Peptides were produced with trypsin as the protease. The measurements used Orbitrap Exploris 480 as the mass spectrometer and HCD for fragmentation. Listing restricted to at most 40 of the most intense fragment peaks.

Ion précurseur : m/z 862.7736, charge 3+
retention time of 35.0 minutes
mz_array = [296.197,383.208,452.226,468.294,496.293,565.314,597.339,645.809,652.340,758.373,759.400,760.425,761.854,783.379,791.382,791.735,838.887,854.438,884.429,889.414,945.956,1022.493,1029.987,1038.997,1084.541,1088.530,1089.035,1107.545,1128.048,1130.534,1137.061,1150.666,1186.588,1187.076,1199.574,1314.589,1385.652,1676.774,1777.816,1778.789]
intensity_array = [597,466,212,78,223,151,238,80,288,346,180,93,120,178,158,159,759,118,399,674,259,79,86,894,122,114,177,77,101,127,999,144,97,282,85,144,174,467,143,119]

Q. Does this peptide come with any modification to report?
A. No.

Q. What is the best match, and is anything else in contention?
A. LTVPVWITPGHADDTVTMSLGYGR
Match confidence: 99%

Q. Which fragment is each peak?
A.
mz,ion
296.20,b3-H2O
383.21,int. PVW
452.23,y4
496.29,int. PVWI
565.31,y5
597.34,int. PVWIT
652.34,y6
758.37,y21^3+
761.85,y14^2+
783.38,y7
838.89,y16^2+
884.43,y8
889.41,y17^2+
945.96,y18^2+
1029.99,y19-H2O^2+
1039.00,y19^2+
1084.54,y10
1088.53,y20^2+
1089.04,y20^2+ isotope
1128.05,y21-H2O^2+
1137.06,y21^2+
1186.59,y22^2+
1199.57,y11
1314.59,y12
1385.65,y13
1676.77,y16
1777.82,y17